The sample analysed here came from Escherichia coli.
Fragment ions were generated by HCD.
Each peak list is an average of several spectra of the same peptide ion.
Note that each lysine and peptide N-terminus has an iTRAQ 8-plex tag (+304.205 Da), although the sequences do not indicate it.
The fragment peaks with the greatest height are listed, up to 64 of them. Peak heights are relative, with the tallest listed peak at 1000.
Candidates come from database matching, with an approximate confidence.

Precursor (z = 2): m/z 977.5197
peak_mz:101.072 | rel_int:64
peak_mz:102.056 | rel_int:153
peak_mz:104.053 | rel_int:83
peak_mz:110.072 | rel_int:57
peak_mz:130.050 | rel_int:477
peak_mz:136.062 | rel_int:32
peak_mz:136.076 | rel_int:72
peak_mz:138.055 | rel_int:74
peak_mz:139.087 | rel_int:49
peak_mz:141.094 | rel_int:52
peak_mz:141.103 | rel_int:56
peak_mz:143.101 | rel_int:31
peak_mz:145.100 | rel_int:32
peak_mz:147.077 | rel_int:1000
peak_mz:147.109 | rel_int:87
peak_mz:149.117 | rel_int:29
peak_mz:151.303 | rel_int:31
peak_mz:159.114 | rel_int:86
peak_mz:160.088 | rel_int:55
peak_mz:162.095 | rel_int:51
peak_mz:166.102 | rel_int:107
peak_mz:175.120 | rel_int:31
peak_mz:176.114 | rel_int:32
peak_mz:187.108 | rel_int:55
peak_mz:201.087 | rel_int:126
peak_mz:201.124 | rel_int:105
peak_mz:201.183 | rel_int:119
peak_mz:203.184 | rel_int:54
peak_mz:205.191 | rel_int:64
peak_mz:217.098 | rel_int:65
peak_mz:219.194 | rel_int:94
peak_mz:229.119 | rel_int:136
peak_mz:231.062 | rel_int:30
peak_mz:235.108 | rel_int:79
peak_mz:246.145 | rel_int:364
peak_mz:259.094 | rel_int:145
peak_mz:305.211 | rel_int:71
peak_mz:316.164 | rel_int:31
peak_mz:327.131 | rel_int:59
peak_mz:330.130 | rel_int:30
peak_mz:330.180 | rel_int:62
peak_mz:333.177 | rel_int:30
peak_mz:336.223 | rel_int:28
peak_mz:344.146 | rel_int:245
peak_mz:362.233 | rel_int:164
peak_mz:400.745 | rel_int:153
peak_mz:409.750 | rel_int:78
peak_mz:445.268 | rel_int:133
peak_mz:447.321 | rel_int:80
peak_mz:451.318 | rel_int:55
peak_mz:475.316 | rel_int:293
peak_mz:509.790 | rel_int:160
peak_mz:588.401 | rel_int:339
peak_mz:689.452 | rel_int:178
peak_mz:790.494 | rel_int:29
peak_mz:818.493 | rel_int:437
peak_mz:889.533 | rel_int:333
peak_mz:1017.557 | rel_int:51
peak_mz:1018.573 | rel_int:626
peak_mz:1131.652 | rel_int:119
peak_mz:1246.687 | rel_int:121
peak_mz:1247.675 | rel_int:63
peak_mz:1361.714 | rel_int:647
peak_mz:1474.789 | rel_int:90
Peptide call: GLLTEAELDDIFSVQ (prob. 99%)
Mods: only the fixed ones
Formula: C80[13C]7H140N19[15N]O30
Theoretical neutral mass: 1953.0249 Da
From protein: Aspartate ammonia-lyase (aspA, P0AC38)
Taxon: Escherichia coli
Order taken from the database: none
Fragment annotation: 147.077 = y1+, 1361.714 = b10+, 1018.573 = b7+, 130.050 = y1-NH3+, 818.493 = b5+, 246.145 = y2+, 588.401 = b3+, 889.533 = b6+, 475.316 = b2+, 344.146 = int LDD, 689.452 = b4+, 362.233 = b1+, 102.056 = imm E, 229.119 = y2-NH3+, 201.087 = int EA, 1246.687 = b9+, 1131.652 = b8+, 1474.789 = b11+, 159.114 = int SV-CO, 447.321 = a2+, 235.108 = int FS, 305.211 = cleaved tag, 217.098 = int FS-H2O, 101.072 = imm Q, 1247.675 = b9+ 13C, 187.108 = int SV, 231.062 = int DD, 330.130 = int EAE, 333.177 = y3+, 790.494 = a5+